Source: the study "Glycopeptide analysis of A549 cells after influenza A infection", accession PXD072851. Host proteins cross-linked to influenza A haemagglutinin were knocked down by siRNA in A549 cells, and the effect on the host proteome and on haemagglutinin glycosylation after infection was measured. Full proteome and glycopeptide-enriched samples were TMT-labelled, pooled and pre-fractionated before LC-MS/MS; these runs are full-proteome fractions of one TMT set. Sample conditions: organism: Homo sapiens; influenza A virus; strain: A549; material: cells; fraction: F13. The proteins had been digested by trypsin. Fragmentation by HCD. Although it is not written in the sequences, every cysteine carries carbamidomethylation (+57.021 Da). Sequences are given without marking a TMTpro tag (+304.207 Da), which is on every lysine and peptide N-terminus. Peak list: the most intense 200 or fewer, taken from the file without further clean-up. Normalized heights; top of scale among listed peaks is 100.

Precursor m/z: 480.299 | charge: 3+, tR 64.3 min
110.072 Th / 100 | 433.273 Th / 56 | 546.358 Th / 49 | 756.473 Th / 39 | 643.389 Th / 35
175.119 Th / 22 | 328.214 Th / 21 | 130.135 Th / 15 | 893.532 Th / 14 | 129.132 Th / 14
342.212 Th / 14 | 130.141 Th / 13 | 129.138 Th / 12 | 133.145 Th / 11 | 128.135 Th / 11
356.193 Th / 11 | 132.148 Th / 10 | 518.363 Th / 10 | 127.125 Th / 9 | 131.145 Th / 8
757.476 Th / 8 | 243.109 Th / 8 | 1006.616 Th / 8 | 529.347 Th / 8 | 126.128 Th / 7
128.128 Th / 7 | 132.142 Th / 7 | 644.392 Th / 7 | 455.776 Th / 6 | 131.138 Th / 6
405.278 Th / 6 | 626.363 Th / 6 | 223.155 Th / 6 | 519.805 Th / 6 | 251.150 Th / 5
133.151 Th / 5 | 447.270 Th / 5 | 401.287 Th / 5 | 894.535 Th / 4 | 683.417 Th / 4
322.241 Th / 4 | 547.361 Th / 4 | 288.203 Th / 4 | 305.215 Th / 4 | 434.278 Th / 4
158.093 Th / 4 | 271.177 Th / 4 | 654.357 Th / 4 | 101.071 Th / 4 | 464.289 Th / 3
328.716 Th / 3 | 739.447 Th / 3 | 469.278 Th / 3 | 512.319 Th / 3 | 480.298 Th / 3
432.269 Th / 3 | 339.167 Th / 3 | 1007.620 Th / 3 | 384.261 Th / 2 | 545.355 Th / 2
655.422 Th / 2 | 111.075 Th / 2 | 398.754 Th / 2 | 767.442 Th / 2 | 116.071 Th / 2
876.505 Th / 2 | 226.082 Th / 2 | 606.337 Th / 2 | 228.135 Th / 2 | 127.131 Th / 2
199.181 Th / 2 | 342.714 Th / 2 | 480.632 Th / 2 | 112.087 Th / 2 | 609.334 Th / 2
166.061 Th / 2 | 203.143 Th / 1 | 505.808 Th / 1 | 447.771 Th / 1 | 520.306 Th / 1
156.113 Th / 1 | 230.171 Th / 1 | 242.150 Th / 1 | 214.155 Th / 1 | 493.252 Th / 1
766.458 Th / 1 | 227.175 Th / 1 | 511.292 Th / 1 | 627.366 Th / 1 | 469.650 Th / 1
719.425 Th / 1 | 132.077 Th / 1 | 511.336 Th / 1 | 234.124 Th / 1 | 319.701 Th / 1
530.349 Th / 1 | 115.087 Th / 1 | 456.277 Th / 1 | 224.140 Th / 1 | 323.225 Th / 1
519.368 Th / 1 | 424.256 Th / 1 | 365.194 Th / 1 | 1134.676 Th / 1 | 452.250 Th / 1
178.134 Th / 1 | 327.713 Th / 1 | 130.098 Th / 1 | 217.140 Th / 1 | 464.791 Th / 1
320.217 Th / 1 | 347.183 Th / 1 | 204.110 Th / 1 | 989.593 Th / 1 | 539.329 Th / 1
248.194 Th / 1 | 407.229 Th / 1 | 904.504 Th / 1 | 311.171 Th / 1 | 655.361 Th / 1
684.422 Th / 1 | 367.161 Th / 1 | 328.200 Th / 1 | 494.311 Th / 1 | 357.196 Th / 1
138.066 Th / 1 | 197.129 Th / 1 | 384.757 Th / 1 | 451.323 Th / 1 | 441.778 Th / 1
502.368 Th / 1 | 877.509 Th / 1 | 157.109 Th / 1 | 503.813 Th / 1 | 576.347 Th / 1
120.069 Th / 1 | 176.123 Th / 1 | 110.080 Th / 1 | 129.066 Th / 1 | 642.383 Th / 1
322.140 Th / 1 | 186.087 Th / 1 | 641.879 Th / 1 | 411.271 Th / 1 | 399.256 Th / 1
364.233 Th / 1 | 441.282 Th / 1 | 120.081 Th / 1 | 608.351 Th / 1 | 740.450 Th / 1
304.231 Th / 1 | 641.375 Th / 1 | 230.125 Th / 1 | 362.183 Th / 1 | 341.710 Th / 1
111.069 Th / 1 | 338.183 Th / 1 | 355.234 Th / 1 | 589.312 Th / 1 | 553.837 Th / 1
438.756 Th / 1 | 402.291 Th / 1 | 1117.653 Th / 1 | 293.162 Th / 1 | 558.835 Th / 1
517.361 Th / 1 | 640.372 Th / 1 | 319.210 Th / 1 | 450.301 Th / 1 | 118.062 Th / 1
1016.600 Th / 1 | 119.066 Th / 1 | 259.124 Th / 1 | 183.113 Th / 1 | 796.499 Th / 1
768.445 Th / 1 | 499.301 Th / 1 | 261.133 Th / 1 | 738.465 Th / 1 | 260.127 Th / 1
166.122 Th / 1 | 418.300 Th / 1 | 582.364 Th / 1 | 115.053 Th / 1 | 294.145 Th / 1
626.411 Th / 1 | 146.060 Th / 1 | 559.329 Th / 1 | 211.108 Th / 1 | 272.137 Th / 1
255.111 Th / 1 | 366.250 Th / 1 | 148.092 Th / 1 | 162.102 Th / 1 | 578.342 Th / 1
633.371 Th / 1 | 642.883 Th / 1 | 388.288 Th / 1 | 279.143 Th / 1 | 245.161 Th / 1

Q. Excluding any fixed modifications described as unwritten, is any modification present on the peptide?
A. No, there is none to report.

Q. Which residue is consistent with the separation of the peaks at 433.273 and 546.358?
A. The residue matching the gap of 113.085 is leucine or isoleucine (L/I), residue mass 113.084.

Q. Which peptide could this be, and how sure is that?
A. QLHLNQLIR, high, 99%

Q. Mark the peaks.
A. y1 +R (175.12), y2 +I (288.20), y3 +L (401.29), y4 +Q (529.35), y5 +N (643.39), y6 +L (756.47), y7 +H (893.53), y7^2 (447.27), y8 +L (1006.62), y8^2 (503.81), b1 +Q (433.27), b2 +L (546.36), b3 +H (683.42), b3^2 (342.21), b4 +L (796.50), b4^2 (398.75), b5^2 +N (455.78), b6^2 +Q (519.81), b7^2 +L (576.35), y1-18 (157.11), y1-17 (158.09), y2-17 (271.18), y3-17 (384.26), y4-18 (511.34), y4-17 (512.32), y5-17 (626.36), y6-17 (739.45), y7-17 (876.51), y7-17^2 (438.76), y8-17 (989.59), b6-17^2 (511.29), a1 (405.28), a2 (518.36), a3 (655.42), precursor^3 (480.30), int(LI-28) (199.18), int(QL-28) (214.16), int(LH-28) (223.16), int(LI) (227.18), int(LN) (228.14), int(QL) (242.15), int(NQ) (243.11), int(LH) (251.15), int(QLI) (355.23), int(LNQ) (356.19), int(LHL) (364.23), int(HLN) (365.19), int(LNQL) (469.28), int(HLNQ) (493.25), imm. Q (101.07), imm. H (110.07), imm. R-17 (112.09), intact tag (305.22), reporter ion (126.13), reporter ion (127.13), reporter ion (127.13), reporter ion (128.13), reporter ion (128.14), reporter ion (129.13), reporter ion (129.14), reporter ion (130.14), reporter ion (130.14), reporter ion (131.14), reporter ion (131.15), reporter ion (132.14), reporter ion (132.15), reporter ion (133.15), reporter ion (133.15), imm. H iso1 (111.08), y1 iso1 (176.12), b3^2 iso1 (342.71), int(LNQ) iso1 (357.20), b4^2 iso1 (399.26), y3 iso1 (402.29), b1 iso1 (434.28), y7^2 iso1 (447.77), b5^2 iso1 (456.28), precursor^3 iso1 (480.63), a2 iso1 (519.37), b6^2 iso1 (520.31), y4 iso1 (530.35), b2 iso1 (547.36), y5-17 iso1 (627.37), y5 iso1 (644.39), b3 iso1 (684.42), y6-17 iso1 (740.45), y6 iso1 (757.48), y7-17 iso1 (877.51), y7 iso1 (894.54), y8 iso1 (1007.62)

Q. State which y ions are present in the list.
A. y1, y2, y3, y4, y5, y6, y7 and y8.

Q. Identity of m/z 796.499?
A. m/z 796.499 is assigned as b4, that is, the first 4 residues (QLHL), charge 1+.